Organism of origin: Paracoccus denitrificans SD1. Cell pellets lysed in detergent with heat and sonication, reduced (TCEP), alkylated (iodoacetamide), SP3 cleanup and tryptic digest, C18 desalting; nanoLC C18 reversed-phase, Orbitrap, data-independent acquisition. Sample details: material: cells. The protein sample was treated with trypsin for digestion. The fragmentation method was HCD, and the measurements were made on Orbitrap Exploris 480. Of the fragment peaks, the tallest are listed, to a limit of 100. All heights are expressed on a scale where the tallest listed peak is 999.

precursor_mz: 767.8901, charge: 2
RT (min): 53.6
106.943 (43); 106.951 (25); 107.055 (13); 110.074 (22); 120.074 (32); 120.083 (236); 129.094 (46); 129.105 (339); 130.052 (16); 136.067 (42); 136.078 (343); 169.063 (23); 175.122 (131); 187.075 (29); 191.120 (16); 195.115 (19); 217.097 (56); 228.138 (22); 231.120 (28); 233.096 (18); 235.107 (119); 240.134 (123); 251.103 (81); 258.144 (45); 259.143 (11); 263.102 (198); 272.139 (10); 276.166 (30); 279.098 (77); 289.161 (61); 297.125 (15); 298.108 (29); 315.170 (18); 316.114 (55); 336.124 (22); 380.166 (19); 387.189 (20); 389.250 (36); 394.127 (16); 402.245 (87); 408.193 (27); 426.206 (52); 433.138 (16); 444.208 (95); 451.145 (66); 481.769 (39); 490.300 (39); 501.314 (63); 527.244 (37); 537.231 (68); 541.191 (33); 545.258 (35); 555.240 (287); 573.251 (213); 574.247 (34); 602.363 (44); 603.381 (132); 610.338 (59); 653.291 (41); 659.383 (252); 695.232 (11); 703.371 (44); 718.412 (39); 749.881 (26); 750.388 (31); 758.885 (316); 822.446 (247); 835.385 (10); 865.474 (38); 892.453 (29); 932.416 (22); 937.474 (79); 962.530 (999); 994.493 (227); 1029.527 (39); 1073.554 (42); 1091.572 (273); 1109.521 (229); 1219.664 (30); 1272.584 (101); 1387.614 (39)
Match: EGEKEPFDLTITR (0.99)
Modified residues: none | Elemental formula: C67H107N17O24 | Calculated mass: 1533.7675 Da | Precursor mass error: -1.2 ppm | Cleavages seen: 12 of 12 | Precursor neutral mass: 1533.766 Da | Order not shown by the fragments: none
What each peak is:
175.122	y1+ +R
276.166	y2+ +T
389.250	y3+ +I
490.300	y4+ +T
603.381	y5+ +L
718.412	y6+ +D
865.474	y7+ +F
962.530	y8+ +P
481.769	y8++
1091.572	y9+ +E
1219.664	y10+ +K
610.338	y10++
703.371	y12++ +GE
187.075	b2+ +EG
316.114	b3+ +E
444.208	b4+ +K
573.251	b5+ +E
259.143	y2-NH3+
1073.554	y9-H2O+
169.063	b2-H2O+
298.108	b3-H2O+
426.206	b4-H2O+
555.240	b5-H2O+
545.258	a5+
758.885	prec-H2O++
240.134	internal EK-H2O
258.144	internal EK
387.189	internal EKE
120.083	Imm-F
Probable second peptide in the scan: FDYDGDYGTVLNR, 2+, precursor 767.84. Ions: b2+ 263.102, y2+ 289.161, y3+ 402.245, y4+ 501.314, b4+ 541.191, y5+ 602.363, y6+ 659.383, y7+ 822.446, y8+ 937.474, y9+ 994.493, y10+ 1109.521, y11+ 1272.584, y12+ 1387.614